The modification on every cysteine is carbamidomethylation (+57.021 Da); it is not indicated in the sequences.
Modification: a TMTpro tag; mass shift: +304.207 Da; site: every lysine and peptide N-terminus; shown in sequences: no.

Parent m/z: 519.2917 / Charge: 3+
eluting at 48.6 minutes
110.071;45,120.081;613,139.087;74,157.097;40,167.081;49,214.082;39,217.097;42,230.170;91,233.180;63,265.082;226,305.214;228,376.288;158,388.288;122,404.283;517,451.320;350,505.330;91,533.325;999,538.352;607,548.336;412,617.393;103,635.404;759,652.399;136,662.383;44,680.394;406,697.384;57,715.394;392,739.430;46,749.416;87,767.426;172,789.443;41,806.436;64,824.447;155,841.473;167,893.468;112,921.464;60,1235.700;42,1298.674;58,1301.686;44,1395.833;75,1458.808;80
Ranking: {"VEFSGN(-nh3)PSK": "90%"}
Chemical formula: C58[13C]14H112N12[15N]4O21; Calculated mass: 1554.8539 Da; Error: -0.4 ppm; Matched intensity: 78%; Cleavages seen: 8 of 8; Precursor neutral mass: 1554.853 Da
Fragment ions:
110.071;45 = ?,120.081;613 = imm(F),139.087;74 = ?,157.097;40 = ?,167.081;49 = ?,214.082;39 = ?,217.097;42 = ?,230.170;91 = ?,233.180;63 = ?,265.082;226 = ?,305.214;228 = cleaved tag,376.288;158 = a1,388.288;122 = ?,404.283;517 = b1,451.320;350 = y1,505.330;91 = a2,533.325;999 = b2,538.352;607 = y2,548.336;412 = ?,617.393;103 = y3-H2O,635.404;759 = y3,652.399;136 = a3,662.383;44 = b3-H2O,680.394;406 = b3,697.384;57 = ?,715.394;392 = y4-NH3,739.430;46 = a4,749.416;87 = b4-H2O,767.426;172 = b4,789.443;41 = y5,806.436;64 = b5-H2O,824.447;155 = b5,841.473;167 = ?,893.468;112 = a6,921.464;60 = b6,1235.700;42 = ?,1298.674;58 = ?,1301.686;44 = ?,1395.833;75 = ?,1458.808;80 = ?

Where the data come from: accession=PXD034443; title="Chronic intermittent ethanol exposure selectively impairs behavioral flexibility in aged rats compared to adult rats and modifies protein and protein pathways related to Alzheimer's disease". Sample from Rattus norvegicus. Experimental condition: material: hippocampus; time: aged (70 weeks old at start); tmt mix: ethanol gavage and water gavage rats; fraction: 17. The proteins underwent trypsin digestion. Acquired on Q Exactive HF.